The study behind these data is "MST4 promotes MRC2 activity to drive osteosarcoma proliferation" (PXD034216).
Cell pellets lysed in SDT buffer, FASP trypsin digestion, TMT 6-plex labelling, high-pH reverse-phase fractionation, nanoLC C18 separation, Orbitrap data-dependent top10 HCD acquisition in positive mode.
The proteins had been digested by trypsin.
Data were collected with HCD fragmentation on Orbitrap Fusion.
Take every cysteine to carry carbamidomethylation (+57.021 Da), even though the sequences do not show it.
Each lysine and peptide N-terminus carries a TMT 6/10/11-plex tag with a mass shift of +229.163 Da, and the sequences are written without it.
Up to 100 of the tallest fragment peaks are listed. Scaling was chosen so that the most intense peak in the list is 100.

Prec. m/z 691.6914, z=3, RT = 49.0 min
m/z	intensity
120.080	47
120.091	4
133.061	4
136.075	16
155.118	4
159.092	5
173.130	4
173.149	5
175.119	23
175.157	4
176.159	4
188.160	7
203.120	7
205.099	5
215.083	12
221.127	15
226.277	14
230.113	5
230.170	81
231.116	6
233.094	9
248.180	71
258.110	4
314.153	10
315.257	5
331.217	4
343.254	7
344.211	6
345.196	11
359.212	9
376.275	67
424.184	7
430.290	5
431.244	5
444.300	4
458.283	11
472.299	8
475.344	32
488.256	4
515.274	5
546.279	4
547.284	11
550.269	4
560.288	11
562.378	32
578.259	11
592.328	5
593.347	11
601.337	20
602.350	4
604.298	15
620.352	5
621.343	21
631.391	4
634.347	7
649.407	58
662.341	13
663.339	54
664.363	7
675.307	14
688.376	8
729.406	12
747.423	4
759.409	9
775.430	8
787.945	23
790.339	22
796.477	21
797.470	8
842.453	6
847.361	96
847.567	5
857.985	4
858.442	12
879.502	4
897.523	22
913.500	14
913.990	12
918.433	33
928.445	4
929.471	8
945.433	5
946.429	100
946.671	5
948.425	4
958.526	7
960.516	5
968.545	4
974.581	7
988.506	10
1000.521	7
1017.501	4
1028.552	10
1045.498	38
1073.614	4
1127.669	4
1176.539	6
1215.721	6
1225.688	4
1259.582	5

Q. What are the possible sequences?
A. NSEDDGVVMTFSSVK
Posterior probability: 99%

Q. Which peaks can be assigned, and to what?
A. y1 = 376.275 | y2 = 475.344 | y3 = 562.378 | y4 = 649.407 | y5 = 796.477 | y6 = 897.523 | b1 = 344.211 | b2 = 431.244 | b3 = 560.288 | b4 = 675.307 | b5 = 790.339 | b6 = 847.361 | b7 = 946.429 | b8 = 1045.498 | b9 = 1176.539 | y4-18 = 631.391 | b10-18 = 1259.582 | a7 = 918.433 | a8 = 1017.501 | VM-28 internal = 203.120 | MT-28 internal = 205.099 | MT-18 internal = 215.083 | VM internal = 231.116 | MT internal = 233.094 | imm(F) = 120.080 | cleaved tag = 230.170

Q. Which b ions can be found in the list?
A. b1, b2, b3, b4, b5, b6, b7, b8 and b9.

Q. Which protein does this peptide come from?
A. Protein AATF (AATF, Q9NY61), residues 202 to 216.